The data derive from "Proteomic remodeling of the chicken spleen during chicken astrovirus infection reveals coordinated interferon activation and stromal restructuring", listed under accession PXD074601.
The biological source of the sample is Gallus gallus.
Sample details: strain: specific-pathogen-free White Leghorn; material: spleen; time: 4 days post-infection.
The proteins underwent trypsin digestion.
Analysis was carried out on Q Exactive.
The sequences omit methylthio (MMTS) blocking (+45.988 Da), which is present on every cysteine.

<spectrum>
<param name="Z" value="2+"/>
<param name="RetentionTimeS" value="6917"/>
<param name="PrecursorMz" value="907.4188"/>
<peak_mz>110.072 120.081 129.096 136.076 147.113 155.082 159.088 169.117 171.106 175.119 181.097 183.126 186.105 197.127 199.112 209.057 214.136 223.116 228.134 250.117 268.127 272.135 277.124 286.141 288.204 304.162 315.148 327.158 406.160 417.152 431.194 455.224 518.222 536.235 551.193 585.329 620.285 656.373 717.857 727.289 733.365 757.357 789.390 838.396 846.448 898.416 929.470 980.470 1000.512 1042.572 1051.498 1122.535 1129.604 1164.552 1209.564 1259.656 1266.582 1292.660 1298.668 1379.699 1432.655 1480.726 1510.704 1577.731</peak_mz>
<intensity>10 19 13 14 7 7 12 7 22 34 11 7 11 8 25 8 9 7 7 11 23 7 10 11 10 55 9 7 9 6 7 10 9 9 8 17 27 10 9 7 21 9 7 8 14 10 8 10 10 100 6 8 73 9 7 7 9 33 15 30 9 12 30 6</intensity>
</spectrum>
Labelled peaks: 1042.57: y9+, 1129.60: y10+, 304.16: y2+, 175.12: y1+, 1292.66: y11+, 1379.70: y12+, 620.29: y5+, 268.13: int. PTS-H2O, 733.37: y6+, 136.08: Imm-Y, 846.45: y7+, 286.14: int. PTS, 898.42: precursor-H2O++, 536.24: int. PTSYS, 197.13: int. PV
Likeliest peptide: SCPTSYSPVLLGMQER
Confidence: near certain
Molecular formula: C76H124N20O25S3 | Matched intensity: 48% | Cleavages seen: 9 of 15 | Source protein: Macrophage-expressed gene 1 protein (MPEG1, A0A8V1A5A2) | Order taken from the database: S1-T4, P8-V9, G12-Q14